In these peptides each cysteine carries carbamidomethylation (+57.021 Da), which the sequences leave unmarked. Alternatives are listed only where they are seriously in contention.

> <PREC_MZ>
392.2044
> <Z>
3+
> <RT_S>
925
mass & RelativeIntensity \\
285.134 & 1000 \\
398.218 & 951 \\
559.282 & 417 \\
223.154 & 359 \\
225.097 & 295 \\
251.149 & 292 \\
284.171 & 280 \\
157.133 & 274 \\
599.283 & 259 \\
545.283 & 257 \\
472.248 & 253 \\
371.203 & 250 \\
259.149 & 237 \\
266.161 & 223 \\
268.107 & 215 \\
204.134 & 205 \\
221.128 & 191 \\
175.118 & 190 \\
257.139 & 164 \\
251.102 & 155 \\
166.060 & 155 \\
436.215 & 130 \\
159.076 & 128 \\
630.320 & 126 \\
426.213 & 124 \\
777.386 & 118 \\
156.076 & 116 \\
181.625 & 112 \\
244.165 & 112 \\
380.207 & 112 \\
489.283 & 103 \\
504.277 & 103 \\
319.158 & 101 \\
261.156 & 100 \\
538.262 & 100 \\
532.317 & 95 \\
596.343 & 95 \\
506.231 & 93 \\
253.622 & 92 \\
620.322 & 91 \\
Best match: FHIFASTSHK (near certain, 99%)
Modifications: none
Explained intensity: 60%
Cleavages seen: 7 of 9
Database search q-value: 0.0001
Annotation:
159.076: int(AS)
223.154: int(HI-CO)
225.097: int(SH)
251.149: int(HI)
257.139: a2
266.161: y2-H2O
284.171: y2
285.134: b2
371.203: y3
380.207: b3-H2O
398.218: b3
472.248: y4
545.283: b4
559.282: y5
630.320: y6
777.386: y7

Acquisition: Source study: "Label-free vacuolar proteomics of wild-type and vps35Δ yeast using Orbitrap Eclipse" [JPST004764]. Sample source (organism): Saccharomyces cerevisiae. Experimental condition: strain: BY4741; material: isolated vacuoles; genotype: vps35 deletion; time: stationary phase. The digest was prepared with trypsin. Mass spectrometer Orbitrap Eclipse, fragmentation HCD.